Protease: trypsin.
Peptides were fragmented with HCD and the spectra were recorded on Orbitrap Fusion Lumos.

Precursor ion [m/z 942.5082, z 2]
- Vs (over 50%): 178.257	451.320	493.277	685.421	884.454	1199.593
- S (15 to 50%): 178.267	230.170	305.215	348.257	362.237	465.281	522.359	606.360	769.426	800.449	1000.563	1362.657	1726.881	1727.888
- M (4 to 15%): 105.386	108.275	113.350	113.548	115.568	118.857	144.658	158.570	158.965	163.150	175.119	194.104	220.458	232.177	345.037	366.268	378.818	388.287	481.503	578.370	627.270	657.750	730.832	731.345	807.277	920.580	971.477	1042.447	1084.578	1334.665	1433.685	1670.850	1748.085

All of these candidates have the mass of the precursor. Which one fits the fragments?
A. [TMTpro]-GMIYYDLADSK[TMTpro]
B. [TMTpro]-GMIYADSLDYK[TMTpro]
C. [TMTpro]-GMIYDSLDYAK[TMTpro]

C, that is, [TMTpro]-GMIYDSLDYAK[TMTpro]. The number of matched b and y ions is 6 for A, 6 for B and 15 for C.

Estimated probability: 99%
Peak labels: 305.215 [whole tag]; 362.237 [b1]; 451.320 [y1]; 465.281 [a2]; 493.277 [b2]; 522.359 [y2]; 578.370 [a3]; 606.360 [b3]; 685.421 [y3]; 769.426 [b4]; 800.449 [y4]; 884.454 [b5]; 971.477 [b6]; 1000.563 [y6]; 1084.578 [b7]; 1199.593 [b8]; 1334.665 [a9]; 1362.657 [b9]; 1433.685 [b10]